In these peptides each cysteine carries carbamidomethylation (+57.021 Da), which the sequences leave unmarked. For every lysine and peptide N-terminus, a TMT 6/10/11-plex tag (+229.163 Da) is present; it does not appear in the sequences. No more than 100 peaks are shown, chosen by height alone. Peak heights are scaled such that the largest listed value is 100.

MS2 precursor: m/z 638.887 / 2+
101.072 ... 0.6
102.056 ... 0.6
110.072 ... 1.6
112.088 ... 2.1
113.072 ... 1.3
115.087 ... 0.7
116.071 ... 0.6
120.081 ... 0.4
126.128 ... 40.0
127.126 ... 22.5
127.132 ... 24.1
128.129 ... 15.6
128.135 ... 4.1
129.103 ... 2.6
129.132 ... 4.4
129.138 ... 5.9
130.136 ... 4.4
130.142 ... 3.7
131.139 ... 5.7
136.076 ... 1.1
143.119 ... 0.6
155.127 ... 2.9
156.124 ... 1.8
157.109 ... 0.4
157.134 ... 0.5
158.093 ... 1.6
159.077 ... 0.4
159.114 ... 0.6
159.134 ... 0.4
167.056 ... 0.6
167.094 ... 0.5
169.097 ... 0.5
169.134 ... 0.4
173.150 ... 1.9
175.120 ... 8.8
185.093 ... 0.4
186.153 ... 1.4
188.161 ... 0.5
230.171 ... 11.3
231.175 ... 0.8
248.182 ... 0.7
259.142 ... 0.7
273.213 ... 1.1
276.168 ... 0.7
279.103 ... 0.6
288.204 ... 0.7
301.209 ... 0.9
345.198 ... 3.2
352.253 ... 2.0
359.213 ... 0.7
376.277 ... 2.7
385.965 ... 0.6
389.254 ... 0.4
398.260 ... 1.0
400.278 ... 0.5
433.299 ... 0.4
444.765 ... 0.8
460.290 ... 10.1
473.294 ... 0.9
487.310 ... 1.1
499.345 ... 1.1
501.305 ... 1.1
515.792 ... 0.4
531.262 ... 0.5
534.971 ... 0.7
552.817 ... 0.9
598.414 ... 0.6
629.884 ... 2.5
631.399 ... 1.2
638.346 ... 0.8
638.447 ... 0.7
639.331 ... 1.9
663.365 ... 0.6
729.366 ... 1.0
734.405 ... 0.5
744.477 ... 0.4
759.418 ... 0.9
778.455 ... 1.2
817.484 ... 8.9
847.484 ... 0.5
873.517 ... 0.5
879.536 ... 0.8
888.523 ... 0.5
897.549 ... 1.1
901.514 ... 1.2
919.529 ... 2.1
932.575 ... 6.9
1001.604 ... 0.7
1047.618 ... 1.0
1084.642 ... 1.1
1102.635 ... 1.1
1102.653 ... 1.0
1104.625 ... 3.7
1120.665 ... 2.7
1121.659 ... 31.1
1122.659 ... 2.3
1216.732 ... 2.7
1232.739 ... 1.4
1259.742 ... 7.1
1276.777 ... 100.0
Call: DKDALTR (0.95)
Explained intensity: 48%
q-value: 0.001
From protein: Septum site-determining protein MinD (minD, Q0KFI4)
Protein positions: 93-99
Fragment assignments: 112.088 [immonium R-NH3]; 126.128 [reporter ion]; 127.126 [reporter ion]; 127.132 [reporter ion]; 128.129 [reporter ion]; 128.135 [reporter ion]; 129.132 [reporter ion]; 129.138 [reporter ion]; 130.136 [reporter ion]; 130.142 [reporter ion]; 131.139 [reporter ion]; 157.109 [y1-H2O]; 158.093 [y1-NH3]; 175.120 [y1]; 230.171 [intact tag]; 231.175 [intact tag 13C]; 259.142 [y2-NH3]; 276.168 [y2]; 345.198 [b1]; 389.254 [y3]; 444.765 [b4 2+]; 460.290 [y4]; 501.305 [b5 2+]; 629.884 [precursor-H2O 2+]; 817.484 [b3]; 888.523 [b4]; 932.575 [y6]; 1001.604 [b5]; 1084.642 [b6-H2O]; 1102.653 [b6]

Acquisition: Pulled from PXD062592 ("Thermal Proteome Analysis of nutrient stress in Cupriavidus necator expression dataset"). The origin of the sample is Cupriavidus necator H16. Sample conditions: strain: H16; material: cells. Cleaved with trypsin. Source instrument: Q Exactive. Peaks come from MaxQuant's processed lists, in which most multiply charged fragments are given as 1+.